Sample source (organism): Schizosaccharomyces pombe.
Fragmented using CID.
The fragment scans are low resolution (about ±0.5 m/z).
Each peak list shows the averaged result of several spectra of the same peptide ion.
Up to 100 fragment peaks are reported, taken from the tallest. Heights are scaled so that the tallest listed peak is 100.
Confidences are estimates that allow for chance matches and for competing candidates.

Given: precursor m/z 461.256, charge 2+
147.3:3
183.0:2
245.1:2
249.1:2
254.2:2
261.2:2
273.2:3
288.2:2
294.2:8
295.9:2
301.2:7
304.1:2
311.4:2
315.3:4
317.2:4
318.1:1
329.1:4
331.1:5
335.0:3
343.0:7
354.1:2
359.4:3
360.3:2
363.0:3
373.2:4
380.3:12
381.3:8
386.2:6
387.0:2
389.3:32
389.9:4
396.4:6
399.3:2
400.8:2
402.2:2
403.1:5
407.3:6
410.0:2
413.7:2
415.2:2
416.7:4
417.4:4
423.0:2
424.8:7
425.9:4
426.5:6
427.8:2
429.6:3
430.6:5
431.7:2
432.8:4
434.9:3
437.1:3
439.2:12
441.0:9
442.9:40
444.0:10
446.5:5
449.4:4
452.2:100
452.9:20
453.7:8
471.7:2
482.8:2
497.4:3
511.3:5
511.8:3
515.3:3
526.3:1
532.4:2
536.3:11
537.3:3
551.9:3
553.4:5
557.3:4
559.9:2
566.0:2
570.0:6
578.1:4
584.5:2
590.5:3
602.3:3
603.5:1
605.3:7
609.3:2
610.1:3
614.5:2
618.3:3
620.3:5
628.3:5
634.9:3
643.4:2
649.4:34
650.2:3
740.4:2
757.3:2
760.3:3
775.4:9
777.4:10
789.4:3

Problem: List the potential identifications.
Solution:
1) GSQIELFK [near certain]

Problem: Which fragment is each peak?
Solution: 273.2 = b3, 294.2 = y2, 380.3 = y6-H2O^2, 386.2 = b4, 389.3 = y3-H2O or y6^2, 407.3 = y3, 452.2 = p-H2O^2, 515.3 = b5, 536.3 = y4, 537.3 = y4+i, 628.3 = b6, 649.4 = y5, 775.4 = b7, 777.4 = y6